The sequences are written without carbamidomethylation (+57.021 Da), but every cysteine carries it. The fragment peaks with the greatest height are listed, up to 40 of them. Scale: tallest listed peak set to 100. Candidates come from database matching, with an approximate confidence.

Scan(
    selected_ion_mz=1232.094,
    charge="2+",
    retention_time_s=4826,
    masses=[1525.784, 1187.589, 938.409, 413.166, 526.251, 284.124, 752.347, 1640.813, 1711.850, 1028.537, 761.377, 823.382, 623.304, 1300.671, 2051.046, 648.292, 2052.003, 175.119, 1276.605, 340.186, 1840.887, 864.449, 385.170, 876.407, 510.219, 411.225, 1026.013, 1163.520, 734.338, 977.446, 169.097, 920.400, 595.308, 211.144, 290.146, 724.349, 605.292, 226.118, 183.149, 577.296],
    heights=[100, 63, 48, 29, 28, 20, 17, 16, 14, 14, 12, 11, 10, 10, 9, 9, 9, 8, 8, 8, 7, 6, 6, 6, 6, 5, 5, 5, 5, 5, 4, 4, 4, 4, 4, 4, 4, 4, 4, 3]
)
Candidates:
1) PADEPLEADPQLPLTDITQEDR (90%)
Molecular formula: C105H167N27O41
Theoretical neutral mass: 2462.1813 Da
Explained intensity: 92%
Bonds covered: 16 of 21
Precursor neutral mass: 2462.173 Da
Labelled peaks: 169.097 b2 | 175.119 y1 | 183.149 int(PL-CO) | 211.144 int(PL) | 226.118 int(PQ) | 284.124 b3 | 290.146 y2 | 340.186 int(EPL) | 385.170 a4 | 411.225 int(PLEA) | 413.166 b4 | 510.219 b5 | 526.251 int(PLEAD) | 595.308 a6 | 605.292 b6-H2O | 623.304 b6 | 648.292 y5 | 724.349 a7 | 734.338 b7-H2O | 752.347 b7 | 761.377 y6 | 823.382 b8 | 876.407 y7 | 920.400 b9-H2O | 938.409 b9 | 977.446 y8 | 1026.013 y18(2+) | 1163.520 b11 | 1187.589 y10 | 1276.605 b12 | 1300.671 y11 | 1525.784 y13 | 1640.813 y14 | 1711.850 y15 | 1840.887 y16

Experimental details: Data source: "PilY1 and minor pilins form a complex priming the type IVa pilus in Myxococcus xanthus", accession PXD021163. Species sampled: Myxococcus xanthus DK 1622. The sample: strain: DK1622 derivative. Enzyme used for proteolysis: trypsin. Spectrometer: Q Exactive.